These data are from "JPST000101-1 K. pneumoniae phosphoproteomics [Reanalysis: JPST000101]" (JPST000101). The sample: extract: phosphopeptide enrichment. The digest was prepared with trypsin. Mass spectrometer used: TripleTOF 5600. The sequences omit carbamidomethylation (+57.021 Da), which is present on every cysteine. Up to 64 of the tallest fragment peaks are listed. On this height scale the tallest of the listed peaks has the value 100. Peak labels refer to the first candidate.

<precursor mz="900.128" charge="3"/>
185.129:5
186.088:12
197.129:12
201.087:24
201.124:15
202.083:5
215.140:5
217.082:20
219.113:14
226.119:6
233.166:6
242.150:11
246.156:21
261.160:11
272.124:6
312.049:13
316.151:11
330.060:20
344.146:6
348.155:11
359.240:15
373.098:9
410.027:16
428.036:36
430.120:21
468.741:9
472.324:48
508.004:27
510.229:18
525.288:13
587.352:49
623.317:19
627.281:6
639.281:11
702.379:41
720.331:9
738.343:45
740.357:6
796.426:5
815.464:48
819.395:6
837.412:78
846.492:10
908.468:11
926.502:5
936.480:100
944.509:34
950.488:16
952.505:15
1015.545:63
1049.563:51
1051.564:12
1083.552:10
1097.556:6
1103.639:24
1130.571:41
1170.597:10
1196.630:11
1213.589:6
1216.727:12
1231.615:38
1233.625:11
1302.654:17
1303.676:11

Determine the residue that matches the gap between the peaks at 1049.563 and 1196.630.
Taking the difference yields 147.067, in agreement with phenylalanine (F), residue mass 147.068.

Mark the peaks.
246.156 -> y2, 359.240 -> y3, 472.324 -> y4, 587.352 -> y5, 702.379 -> y6, 815.464 -> y7, 944.509 -> y8, 1015.545 -> y9, 1130.571 -> y10, 1231.615 -> y11, 1302.654 -> y12, 510.229 -> b5, 623.317 -> b6, 738.343 -> b7, 837.412 -> b8, 936.480 -> b9, 468.741 -> b9^2, 1049.563 -> b10, 525.288 -> b10^2, 1196.630 -> b11, 926.502 -> y8-18, 720.331 -> b7-18, 819.395 -> b8-18, 185.129 -> int(AL), 201.087 -> int(AE), 217.082 -> int(TD), 219.113 -> int(FA), 233.166 -> int(LF-28), 261.160 -> int(LF), 272.124 -> int(AEA), 344.146 -> int(LDD), 348.155 -> int(FAE)

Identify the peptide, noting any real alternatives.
{"VSDHALDVVLFAEATDAELDDILAR": "99%"}

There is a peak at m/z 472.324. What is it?
m/z 472.324: y4, the last 4 residues (ILAR), charge 1+.